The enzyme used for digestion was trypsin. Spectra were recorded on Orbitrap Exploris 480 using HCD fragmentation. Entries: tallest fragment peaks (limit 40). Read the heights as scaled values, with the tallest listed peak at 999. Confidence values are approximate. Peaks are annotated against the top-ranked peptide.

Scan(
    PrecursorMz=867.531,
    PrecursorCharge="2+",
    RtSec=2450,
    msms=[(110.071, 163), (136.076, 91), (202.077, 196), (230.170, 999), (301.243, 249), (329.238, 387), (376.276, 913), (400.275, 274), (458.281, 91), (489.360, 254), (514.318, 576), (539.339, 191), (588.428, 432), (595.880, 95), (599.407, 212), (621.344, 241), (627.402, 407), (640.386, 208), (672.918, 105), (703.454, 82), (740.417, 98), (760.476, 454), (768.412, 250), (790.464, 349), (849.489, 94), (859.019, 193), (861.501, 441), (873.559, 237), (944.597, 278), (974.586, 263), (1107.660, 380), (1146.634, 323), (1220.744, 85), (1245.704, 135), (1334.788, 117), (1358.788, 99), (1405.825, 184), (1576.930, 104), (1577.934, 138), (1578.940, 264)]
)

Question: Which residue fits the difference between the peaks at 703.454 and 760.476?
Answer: Measured gap 57.022 versus residue mass 57.021: a match to glycine (G).

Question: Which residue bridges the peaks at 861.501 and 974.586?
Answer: The match is leucine or isoleucine (L/I): gap 113.085, residue mass 113.084.

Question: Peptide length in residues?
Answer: Residues: 12.

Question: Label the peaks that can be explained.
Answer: 376.276 [y1 +K[+229.1629]], 489.360 [y2 +I], 588.428 [y3 +V], 703.454 [y4 +D], 760.476 [y5 +G], 873.559 [y6 +I], 944.597 [y7 +A], 1107.660 [y8 +Y], 1220.744 [y9 +I], 1334.788 [y10 +N], 1405.825 [y11 +A], 329.238 [b1 +[+229.1629]-V], 400.275 [b2 +A], 514.318 [b3 +N], 627.402 [b4 +I], 790.464 [b5 +Y], 861.501 [b6 +A], 974.586 [b7 +I], 1146.634 [b9 +GD], 1245.704 [b10 +V], 1358.788 [b11 +I], 301.243 [a1], 599.407 [a4], 859.019 [precursor-NH3++], 136.076 [Y immonium], 230.170 [tag ion]

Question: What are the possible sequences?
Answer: [+229.1629]-VANIYAIGDVIK[+229.1629] (confident, 99%)

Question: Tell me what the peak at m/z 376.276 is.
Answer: m/z 376.276 is due to y1, that is, the last residue (K), charge 1+.